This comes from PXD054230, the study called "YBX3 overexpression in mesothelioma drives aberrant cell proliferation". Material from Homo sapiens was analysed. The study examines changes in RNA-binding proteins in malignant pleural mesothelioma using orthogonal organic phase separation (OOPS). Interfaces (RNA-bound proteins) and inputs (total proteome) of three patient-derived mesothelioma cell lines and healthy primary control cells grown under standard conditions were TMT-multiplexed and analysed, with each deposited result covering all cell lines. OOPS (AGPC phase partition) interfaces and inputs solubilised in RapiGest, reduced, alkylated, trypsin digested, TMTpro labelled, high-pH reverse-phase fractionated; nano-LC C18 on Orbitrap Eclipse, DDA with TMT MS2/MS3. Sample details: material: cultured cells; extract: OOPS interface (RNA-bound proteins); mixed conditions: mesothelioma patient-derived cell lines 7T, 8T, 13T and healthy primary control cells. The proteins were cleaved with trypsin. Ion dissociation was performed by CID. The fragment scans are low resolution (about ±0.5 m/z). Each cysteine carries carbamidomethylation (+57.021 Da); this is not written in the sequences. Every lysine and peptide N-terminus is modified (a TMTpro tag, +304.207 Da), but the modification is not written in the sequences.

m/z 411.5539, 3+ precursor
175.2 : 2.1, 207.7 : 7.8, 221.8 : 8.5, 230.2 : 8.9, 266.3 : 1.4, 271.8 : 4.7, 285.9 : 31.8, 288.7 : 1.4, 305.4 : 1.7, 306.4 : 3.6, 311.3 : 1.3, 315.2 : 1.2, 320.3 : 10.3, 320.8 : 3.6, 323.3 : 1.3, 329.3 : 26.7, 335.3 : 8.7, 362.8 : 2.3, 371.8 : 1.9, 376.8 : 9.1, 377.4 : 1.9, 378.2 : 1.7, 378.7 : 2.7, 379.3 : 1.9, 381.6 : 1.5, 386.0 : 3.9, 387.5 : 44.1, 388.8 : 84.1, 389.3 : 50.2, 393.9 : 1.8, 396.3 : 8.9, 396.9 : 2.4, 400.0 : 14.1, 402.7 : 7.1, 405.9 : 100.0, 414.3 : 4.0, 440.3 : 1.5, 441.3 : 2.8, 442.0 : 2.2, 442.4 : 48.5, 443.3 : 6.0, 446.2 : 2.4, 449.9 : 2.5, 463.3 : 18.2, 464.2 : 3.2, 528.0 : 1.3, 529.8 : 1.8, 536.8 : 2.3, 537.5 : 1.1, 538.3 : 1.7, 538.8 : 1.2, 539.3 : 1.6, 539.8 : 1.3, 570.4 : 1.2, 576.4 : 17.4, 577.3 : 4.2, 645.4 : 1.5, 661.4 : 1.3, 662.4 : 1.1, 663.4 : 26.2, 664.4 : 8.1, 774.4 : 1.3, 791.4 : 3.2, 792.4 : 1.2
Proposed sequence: HQSLQCR, almost certain
Modifications: only the fixed ones
Monoisotopic mass: 1231.6416 Da
Precursor mass error: -1.4 ppm
Explained intensity: 63%
Bond coverage: 6 of 6
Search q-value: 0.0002
Source protein: Urokinase plasminogen activator surface receptor (PLAUR, Q03405)
Residues: 132-138
Organism: Homo sapiens
Observed mass: 1231.640 Da
Residues the ladder does not order: none
Peak annotations: 175.2 [y1], 221.8 [b1++], 285.9 [b2++], 320.3 [b3-H2O++], 329.3 [b3++], 335.3 [y2], 376.8 [b4-H2O++], 386.0 [b4++], 387.5 [y6-H2O++], 396.3 [y6++], 405.9 [p-H2O+++], 414.3 [a1], 442.4 [b1], 443.3 [b1 M+1], 446.2 [y3-NH3], 449.9 [b5++], 463.3 [y3], 464.2 [y3 M+1], 576.4 [y4], 577.3 [y4 M+1], 663.4 [y5], 664.4 [y5 M+1], 791.4 [y6], 792.4 [y6 M+1]